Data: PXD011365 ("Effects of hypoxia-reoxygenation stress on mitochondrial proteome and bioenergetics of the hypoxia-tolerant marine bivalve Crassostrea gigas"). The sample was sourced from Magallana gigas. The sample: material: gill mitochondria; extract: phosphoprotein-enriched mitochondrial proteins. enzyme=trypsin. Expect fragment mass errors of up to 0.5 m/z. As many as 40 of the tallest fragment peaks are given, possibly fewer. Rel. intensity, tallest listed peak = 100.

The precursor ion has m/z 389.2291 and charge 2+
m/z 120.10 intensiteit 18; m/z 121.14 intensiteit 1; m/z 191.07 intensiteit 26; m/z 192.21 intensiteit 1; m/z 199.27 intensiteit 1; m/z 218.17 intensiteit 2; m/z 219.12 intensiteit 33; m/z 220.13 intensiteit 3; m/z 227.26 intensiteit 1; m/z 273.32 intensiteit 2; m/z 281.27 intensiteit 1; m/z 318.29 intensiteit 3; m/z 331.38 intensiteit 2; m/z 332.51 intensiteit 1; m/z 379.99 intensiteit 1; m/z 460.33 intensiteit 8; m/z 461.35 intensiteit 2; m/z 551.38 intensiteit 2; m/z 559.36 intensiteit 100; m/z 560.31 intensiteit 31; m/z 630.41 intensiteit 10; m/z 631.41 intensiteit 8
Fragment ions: 559.36 y5, 219.12 b2, 191.07 a2, 630.41 y6, 460.33 y4, 631.41 b6, 318.29 b3, 218.17 y2, 461.35 y4 13C
Potential peptides:
1) FAVELAK (99%)
Modified residues: none | Precursor error: +0.5 ppm | Intensity explained: 74% | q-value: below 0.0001 | Observed mass: 776.444 Da | Stretches of unproven order: E4-L5